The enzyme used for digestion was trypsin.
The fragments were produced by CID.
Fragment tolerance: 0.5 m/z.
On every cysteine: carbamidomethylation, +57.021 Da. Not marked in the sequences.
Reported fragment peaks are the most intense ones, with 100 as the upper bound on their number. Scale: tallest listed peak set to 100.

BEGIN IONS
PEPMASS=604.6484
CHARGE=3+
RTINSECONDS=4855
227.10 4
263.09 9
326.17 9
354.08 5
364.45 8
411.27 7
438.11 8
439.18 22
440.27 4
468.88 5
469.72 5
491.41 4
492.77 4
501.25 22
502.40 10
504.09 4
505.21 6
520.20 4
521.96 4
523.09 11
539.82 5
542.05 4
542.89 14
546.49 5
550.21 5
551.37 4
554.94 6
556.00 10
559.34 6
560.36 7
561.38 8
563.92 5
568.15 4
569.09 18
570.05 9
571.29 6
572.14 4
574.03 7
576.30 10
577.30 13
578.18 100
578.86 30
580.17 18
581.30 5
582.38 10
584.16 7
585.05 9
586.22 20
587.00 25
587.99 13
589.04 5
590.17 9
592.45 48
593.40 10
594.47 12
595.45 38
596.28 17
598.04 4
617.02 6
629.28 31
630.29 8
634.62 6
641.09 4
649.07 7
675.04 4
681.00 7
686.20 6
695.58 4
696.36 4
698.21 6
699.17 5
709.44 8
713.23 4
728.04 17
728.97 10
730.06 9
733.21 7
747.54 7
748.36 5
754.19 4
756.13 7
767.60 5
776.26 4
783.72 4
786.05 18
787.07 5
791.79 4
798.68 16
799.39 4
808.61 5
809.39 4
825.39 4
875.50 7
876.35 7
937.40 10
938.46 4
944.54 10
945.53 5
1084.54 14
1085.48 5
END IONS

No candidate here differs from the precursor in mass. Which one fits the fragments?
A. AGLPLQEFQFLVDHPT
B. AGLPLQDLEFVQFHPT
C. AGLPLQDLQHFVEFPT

Answer: B

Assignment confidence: 0.99
Fragment ions:
mz,ion
592.45,b11 2+
629.28,y5
501.25,y4
786.05,y13 2+
580.17,b6
798.68,b14 2+
1084.54,b10
542.89,b10 2+
502.40,y4 isotope
937.40,b9
630.29,y5 isotope
875.50,y7
559.34,y9 2+
1085.48,b10 isotope
581.30,b6 isotope
354.08,y3
938.46,b9 isotope